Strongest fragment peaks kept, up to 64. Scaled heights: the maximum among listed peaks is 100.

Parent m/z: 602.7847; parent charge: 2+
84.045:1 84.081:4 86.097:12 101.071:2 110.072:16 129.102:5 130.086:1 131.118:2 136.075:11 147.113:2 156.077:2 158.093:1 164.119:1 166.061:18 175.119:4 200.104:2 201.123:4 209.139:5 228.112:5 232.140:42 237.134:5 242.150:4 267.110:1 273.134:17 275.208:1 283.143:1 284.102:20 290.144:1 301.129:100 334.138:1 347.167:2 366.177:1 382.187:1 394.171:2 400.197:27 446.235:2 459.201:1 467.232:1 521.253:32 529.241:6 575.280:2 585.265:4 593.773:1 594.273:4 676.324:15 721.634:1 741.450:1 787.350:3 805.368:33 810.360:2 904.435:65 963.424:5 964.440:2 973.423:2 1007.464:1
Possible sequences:
  YHVETEVDGR [99%]
Calculated monoisotopic mass: 1203.5520 Da | Precursor error: +2.3 ppm | Matched intensity: 78% | Backbone bonds with an ion: 9 of 9 | Order not fixed by the main ion series: none
Fragment annotation: 301.129 is b2 | 904.435 is y8 | 232.140 is y2 | 805.368 is y7 | 521.253 is y9²⁺ | 400.197 is b3 | 273.134 is a2 | 110.072 is imm(H) | 676.324 is y6 | 136.075 is imm(Y) | 529.241 is b4 | 209.139 is int(HV-CO) | 237.134 is int(HV) | 175.119 is y1 | 594.273 is precursor-NH3²⁺ | 787.350 is y7-H2O | 347.167 is y3 | 446.235 is y4 | 973.423 is b8 | 575.280 is y5 | 84.045 is imm(E-H2O) | 158.093 is y1-NH3 | 366.177 is int(HVE) | 382.187 is b3-H2O | 593.773 is precursor-H2O²⁺

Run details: The sample was taken from Homo sapiens. Sample conditions: material: peripheral blood mononuclear cell nuclear extract; treatment: none (nuclear proteome); extract: nuclear extract, FASP digest; method: label-free, SAX fractionation; fraction: SAX pH 6. The technique used to fragment the peptides was HCD.